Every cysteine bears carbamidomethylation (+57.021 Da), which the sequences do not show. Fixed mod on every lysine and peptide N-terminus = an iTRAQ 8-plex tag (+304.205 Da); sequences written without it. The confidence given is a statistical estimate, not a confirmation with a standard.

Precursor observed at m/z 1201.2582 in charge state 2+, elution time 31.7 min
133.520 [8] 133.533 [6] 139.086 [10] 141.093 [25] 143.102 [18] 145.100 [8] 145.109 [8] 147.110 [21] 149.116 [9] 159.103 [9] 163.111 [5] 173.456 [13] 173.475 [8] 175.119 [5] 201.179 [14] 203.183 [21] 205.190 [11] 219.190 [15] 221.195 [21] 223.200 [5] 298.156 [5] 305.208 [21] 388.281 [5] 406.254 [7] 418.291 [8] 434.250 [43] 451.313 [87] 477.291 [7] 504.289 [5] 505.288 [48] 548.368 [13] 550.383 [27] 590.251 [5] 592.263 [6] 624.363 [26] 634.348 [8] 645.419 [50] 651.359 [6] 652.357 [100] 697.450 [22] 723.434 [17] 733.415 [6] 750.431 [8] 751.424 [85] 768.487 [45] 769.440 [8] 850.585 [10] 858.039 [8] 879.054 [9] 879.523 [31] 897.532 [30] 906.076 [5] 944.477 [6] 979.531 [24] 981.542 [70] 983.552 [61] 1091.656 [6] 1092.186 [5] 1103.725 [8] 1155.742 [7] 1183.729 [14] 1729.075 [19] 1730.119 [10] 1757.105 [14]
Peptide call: LKPRPPPPPPAPPK
Chance of being right: 90%
Competing matches: none found
Mods: only the fixed ones; Molecular formula: C93[13C]21H189N28[15N]3O24; Theoretical neutral mass: 2400.5137 Da; Intensity explained: 16%; Bond coverage: 6 of 13; From protein: Titin (A0A480SN35); Protein positions: 5702-5715; Species: Sus scrofa
Labelled peaks: 418.291 b1+, 451.313 y1+, 548.368 y2+, 645.419 y3+, 850.585 b2+, 879.054 b11++, 1103.725 b4+, 1757.105 b11+

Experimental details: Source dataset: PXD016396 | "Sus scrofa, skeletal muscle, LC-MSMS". Source organism: Sus scrofa domesticus. Proteins were proteolysed with trypsin. Spectra from Orbitrap Fusion, fragmentation method HCD.